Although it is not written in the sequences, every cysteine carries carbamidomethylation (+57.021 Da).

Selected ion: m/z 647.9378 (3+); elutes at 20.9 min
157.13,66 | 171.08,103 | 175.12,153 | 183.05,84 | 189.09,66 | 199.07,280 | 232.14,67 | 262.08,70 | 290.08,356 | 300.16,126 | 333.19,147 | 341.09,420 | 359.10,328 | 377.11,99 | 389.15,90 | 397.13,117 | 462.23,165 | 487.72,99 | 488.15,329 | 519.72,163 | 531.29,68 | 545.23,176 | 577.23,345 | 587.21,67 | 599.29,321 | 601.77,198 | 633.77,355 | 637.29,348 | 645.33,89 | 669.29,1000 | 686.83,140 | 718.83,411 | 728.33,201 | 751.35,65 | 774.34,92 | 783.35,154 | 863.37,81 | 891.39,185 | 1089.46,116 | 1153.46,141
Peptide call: ESCEVALDM[Oxidation]YEHETGR
Probability: 0.99
Modified residues: oxidation on M9
Chemical formula: C78H120N22O32S2
Error: +1.8 ppm
Share of listed intensity explained: 88%
Backbone bonds with an ion: 14 of 15
Precursor neutral mass: 1940.792 Da
Identified fragments:
- 175.12: y1 +R
- 232.14: y2 +G
- 333.19: y3 +T
- 462.23: y4 +E
- 599.29: y5 +H
- 728.33: y6 +E
- 891.39: y7 +Y
- 519.72: y8^2+ +M[Oxidation]
- 1153.46: y9 +D
- 577.23: y9^2+
- 633.77: y10^2+ +L
- 669.29: y11^2+ +A
- 718.83: y12^2+ +V
- 783.35: y13^2+ +E
- 863.37: y14^2+ +C
- 377.11: b3 +ESC
- 487.72: y8-64^2+
- 1089.46: y9-64
- 545.23: y9-64^2+
- 601.77: y10-64^2+
- 637.29: y11-64^2+
- 686.83: y12-64^2+
- 751.35: y13-64^2+
- 774.34: y13-18^2+
- 199.07: b2-18
- 359.10: b3-18
- 488.15: b4-18
- 587.21: b5-18
- 189.09: a2
- 262.08: internal-CE-28
- 290.08: internal-CE
- 300.16: internal-EVA
- 389.15: internal-CEV

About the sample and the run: Sampled organism(s): Homo sapiens. The sample: run type: fraction series; strain: Jurkat; material: cell lysate; extract: ubiquitinated peptides (COFRADIC enrichment); method: Q Exactive. Protease: trypsin. Fragmented using HCD.